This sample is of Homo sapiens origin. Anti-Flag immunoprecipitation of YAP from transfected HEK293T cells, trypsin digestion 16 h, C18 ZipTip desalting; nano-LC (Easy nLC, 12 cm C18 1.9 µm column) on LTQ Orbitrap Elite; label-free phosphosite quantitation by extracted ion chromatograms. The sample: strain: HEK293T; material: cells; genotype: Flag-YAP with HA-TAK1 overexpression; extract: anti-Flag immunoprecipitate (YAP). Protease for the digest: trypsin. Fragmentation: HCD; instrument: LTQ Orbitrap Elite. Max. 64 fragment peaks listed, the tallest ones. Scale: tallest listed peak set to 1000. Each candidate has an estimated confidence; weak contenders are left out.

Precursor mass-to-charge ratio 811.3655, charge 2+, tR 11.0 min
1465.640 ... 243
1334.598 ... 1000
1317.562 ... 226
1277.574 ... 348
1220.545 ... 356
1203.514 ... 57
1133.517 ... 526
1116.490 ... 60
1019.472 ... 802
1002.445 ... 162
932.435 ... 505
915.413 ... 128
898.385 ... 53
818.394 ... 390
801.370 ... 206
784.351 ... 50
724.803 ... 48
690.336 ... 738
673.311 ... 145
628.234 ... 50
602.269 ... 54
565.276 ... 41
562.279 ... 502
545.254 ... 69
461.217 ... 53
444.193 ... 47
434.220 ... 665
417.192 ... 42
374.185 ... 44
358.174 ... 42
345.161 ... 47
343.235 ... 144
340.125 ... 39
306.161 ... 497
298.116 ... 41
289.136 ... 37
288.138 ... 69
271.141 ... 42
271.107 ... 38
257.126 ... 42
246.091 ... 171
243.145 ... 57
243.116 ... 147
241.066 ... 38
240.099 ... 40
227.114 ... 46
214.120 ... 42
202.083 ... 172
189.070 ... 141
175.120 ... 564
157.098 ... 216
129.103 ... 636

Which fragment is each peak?
175.120 y1; 306.161 y2; 434.220 y3; 562.279 y4; 690.336 y5; 818.394 y6; 932.435 y7; 1019.472 y8; 1133.517 y9; 1220.545 y10; 1277.574 y11; 1334.598 y12; 1465.640 y13; 157.098 b2; 288.138 b3; 345.161 b4; 289.136 y2-17; 417.192 y3-17; 545.254 y4-17; 673.311 y5-17; 801.370 y6-17; 915.413 y7-17; 1002.445 y8-17; 1116.490 y9-17; 1203.514 y10-17; 602.269 y10-17^2; 1317.562 y12-17; 724.803 y13-17^2; 129.103 a2; 189.070 internal MG; 202.083 internal SN; 246.091 internal MGG; 257.126 internal QQ

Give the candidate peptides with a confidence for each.
GVMGGSNSNQQQQMR
Estimated confidence: near certain, 99%
Competing matches: none found

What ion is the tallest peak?
The annotation at m/z 1334.598 is y12, which stands for the last 12 residues (GGSNSNQQQQMR), charge 1+.